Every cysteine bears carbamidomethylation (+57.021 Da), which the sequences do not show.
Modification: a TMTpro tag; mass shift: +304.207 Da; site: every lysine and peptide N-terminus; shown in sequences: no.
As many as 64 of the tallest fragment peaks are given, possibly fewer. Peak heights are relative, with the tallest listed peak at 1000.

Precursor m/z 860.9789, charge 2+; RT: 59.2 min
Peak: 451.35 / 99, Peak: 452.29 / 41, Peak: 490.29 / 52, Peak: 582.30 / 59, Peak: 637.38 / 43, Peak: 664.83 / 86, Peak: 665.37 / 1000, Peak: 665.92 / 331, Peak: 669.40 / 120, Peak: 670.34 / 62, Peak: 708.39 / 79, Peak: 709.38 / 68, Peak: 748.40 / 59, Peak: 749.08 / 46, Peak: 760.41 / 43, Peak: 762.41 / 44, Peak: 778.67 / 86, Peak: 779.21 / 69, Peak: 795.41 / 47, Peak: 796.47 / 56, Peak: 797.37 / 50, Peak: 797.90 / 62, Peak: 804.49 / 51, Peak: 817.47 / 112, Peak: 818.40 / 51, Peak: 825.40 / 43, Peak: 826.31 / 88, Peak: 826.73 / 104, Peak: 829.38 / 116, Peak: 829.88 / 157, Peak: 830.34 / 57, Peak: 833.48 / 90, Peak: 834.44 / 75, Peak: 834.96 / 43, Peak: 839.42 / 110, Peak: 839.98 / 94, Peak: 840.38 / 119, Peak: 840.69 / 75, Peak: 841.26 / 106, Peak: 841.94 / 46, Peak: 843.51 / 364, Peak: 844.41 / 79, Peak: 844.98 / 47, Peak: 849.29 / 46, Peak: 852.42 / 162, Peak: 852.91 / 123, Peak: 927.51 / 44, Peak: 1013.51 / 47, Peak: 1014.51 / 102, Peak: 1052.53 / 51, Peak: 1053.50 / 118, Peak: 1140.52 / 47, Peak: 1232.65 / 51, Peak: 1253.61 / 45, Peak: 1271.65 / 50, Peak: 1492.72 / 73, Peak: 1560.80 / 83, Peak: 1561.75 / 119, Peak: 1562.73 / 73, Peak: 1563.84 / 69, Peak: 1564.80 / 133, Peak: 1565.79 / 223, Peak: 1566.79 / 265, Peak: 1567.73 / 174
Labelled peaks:
| m/z | ion |
|---|---|
| 451.35 | y1 +K |
| 582.30 | y2 +M |
| 669.40 | y3 +S |
| 839.42 | y5 +GL |
| 1013.51 | y7 +SS |
| 490.29 | b2 +GQ |
| 637.38 | b3 +F |
| 708.39 | b4 +A |
| 795.41 | b5 +S |
| 1052.53 | b8 +SGL |
| 1253.61 | b10-NH3 |
| 852.91 | p-NH3 2+ |
| 452.29 | y1 iso1 |
| 670.34 | y3 iso1 |
Assignment: GQFASSGLSMK, probability 0.90
Elemental formula: C63[13C]14H127N15[15N]4O22S; Theoretical neutral mass: 1719.9475 Da; Bond coverage: 8 of 10; Protein: Conserved oligomeric Golgi complex subunit 1 (COG1, Q8WTW3); Position in protein: 496-506; Organism: Homo sapiens; Precursor neutral mass: 1719.943 Da; Order not shown by the fragments: G1-Q2, G7-L8

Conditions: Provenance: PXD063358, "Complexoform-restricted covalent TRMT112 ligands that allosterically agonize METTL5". Source organism: Homo sapiens. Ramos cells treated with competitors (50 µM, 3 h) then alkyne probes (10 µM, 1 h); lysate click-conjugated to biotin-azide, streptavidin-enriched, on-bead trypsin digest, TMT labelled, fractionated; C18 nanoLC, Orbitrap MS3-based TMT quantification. The sample: strain: Ramos; material: cells; extract: streptavidin enrichment of probe-labelled proteins (protein-directed ABPP); method: TMT multiplex, MS3, Orbitrap; multiplexed conditions: DMSO or competitors FWG-1A, FWG-1B, FWG-2A, FWG-2B (50 µM, 3 h) followed by alkyne probes FWG-3A, FWG-3B, FWG-4A, FWG-4B (10 µM, 1 h); fraction: 09. enzyme=trypsin. Precursor fragmentation: CID. Fragment masses are of low resolution, good to about 0.5 m/z.